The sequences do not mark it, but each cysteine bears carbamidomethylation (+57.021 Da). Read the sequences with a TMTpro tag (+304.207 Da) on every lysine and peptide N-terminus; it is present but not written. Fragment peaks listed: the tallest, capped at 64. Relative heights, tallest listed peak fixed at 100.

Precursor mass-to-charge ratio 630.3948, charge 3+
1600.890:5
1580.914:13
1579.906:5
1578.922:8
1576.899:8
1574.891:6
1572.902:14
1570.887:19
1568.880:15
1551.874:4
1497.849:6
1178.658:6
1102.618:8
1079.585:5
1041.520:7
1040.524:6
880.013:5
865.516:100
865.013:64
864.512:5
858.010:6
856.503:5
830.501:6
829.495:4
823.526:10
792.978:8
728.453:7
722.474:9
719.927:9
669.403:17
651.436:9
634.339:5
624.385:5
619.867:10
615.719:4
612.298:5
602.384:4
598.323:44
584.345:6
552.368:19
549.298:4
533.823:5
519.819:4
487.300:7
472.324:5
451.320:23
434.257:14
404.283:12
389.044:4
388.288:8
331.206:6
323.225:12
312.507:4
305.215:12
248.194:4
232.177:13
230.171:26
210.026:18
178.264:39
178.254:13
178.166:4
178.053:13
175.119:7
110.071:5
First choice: EAEKTAVTK
Confidence in the match: 90%
Lower-ranked matches: n/a
Formula: C65[13C]21H148N14[15N]6O25; Monoisotopic mass: 1888.1451 Da; Precursor error: +9.2 ppm; Intensity explained: 21%; Bonds covered: 7 of 8; Organism: Mus musculus
Peaks accounted for: 451.320 y1, 552.368 y2, 651.436 y3, 722.474 y4, 823.526 y5, 728.453 y8(2+), 434.257 b1, 634.339 b3, 533.823 b4(2+), 584.345 b5(2+), 619.867 b6(2+), 669.403 b7(2+), 719.927 b8(2+), 624.385 precursor-H2O(3+), 305.215 intact tag

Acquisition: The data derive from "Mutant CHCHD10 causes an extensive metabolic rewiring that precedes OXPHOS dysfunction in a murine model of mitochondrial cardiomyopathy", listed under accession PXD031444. The biological material was derived from Mus musculus. Enzymatic digestion was performed using trypsin. Tandem mass spectra were obtained on Orbitrap Fusion Lumos by means of HCD fragmentation.